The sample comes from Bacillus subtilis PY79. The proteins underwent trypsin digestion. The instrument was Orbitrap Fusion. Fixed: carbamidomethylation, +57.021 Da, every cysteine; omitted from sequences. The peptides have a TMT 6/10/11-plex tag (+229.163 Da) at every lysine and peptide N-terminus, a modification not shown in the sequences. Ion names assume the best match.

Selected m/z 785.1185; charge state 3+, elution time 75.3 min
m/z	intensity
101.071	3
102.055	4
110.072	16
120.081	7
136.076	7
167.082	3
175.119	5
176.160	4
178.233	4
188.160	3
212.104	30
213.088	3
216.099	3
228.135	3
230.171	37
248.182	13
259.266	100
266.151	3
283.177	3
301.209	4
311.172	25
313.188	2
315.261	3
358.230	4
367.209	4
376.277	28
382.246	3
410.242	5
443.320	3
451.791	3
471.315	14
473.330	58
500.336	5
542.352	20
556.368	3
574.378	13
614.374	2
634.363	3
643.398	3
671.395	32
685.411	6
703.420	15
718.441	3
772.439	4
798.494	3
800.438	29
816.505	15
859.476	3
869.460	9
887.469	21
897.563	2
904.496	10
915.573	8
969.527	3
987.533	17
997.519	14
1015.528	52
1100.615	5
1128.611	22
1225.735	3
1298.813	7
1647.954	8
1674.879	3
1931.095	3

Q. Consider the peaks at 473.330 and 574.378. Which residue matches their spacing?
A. The difference is 101.048, which corresponds to threonine (T), residue mass 101.048.

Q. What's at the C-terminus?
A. K, lysine.

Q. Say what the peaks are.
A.
101.071 immonium Q
102.055 immonium E
212.104 PN internal
216.099 SQ internal
230.171 tag ion
301.209 b1
311.172 PNV internal
313.188 NVV internal
358.230 b2
376.277 y1
410.242 PNVV internal
443.320 a3
471.315 b3
473.330 y2
542.352 b4
556.368 y3-H2O
574.378 y3
643.398 a5
671.395 b5
685.411 y4-H2O
703.420 y4
772.439 a6
798.494 y5-H2O
800.438 b6
816.505 y5
859.476 a7
869.460 b7-H2O
887.469 b7
897.563 y6-H2O
915.573 y6
987.533 a8
997.519 b8-H2O
1015.528 b8
1100.615 a9
1128.611 b9
1225.735 y9

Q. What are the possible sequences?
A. AGLAEESQIPNVVLETPK - very high, 99%

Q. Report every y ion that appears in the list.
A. y1, y2, y3, y4, y5, y6 and y9.

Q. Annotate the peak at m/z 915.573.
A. m/z 915.573 is labelled y6, which refers to the last 6 residues (VLETPK), charge 1+.

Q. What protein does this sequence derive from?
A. Arginine--tRNA ligase (argS, P46906), residues 22 to 39.